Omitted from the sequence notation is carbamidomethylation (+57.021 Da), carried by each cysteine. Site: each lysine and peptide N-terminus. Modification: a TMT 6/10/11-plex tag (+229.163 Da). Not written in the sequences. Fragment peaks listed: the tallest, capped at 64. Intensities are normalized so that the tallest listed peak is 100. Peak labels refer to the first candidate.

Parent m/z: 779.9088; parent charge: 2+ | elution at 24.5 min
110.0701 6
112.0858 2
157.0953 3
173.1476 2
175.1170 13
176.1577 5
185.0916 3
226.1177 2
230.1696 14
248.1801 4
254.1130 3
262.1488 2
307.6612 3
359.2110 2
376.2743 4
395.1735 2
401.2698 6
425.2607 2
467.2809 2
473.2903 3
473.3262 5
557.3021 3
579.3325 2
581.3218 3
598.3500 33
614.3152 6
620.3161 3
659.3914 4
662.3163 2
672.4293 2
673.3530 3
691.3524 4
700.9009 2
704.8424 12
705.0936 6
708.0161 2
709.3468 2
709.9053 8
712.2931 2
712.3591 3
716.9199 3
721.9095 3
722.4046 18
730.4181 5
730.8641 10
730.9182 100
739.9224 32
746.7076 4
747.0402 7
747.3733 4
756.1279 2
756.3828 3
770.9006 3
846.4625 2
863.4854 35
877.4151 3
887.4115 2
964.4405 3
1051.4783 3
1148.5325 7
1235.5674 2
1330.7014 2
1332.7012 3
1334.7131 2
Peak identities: {"immonium H": 110.0701, "immonium R-NH3": 112.0858, "y_1": 175.1170, "whole tag": 230.1696, "b_1": 359.2110, "b_3-H3PO4": 598.3500, "prec-H3PO4(2+)": 730.9182, "prec-H2O(2+)": 770.9006, "y_7-NH3": 846.4625, "y_7": 863.4854}
Candidate: ERT(ph)PPPLHFR
Match probability: 0.90
Theoretical neutral mass: 1557.8020 Da
Cleavages seen: 3 of 9
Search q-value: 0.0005
Source protein: RNA-binding protein 15 (rbm15, F1RCY7)
Protein positions: 496-505
Organism: Danio rerio
Measured neutral mass: 1557.803 Da
Order not shown by the fragments: R2-T3, P4-F9

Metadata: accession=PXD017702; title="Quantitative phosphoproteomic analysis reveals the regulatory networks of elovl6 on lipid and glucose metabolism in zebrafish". The analysed material came from Danio rerio. Proteolysis was carried out with trypsin. Note that the data were acquired on Q Exactive Plus with HCD fragmentation.